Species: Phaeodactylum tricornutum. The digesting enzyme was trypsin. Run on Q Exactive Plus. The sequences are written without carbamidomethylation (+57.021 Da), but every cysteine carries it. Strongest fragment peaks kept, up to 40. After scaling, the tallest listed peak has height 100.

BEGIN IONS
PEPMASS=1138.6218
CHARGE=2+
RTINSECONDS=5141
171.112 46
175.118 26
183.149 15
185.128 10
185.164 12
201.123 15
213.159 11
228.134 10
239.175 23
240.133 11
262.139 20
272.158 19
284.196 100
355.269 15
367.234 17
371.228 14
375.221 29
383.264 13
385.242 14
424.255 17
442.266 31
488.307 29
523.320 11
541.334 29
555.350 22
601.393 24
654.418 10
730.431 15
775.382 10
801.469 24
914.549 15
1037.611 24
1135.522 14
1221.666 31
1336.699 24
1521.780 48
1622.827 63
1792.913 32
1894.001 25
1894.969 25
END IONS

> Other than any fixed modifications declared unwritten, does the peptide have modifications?
No, nothing to report.

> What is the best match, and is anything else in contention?
VALVTGITGQDGSYLAELLLDK
Chance of being right: 99%

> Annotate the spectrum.
284.196: b3
1622.827: y15
1521.780: y14
171.112: b2
1792.913: y17
1221.666: y11
541.334: b6
488.307: y4
375.221: y3
1894.001: y18
801.469: y7
601.393: y5
1336.699: y12
262.139: y2
272.158: internal-TGI
914.549: y8
730.431: y6
355.269: a4
201.123: internal-VT
371.228: internal-LVTG
385.242: internal-ALVT
383.264: b4
185.164: internal-LV-CO
213.159: internal-LV
523.320: b6-H2O
654.418: b7
185.128: internal-AL

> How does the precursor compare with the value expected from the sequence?
Theoretical m/z = 1138.6228, thus error = -0.9 ppm.

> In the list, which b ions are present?
b2, b3, b4, b6 and b7.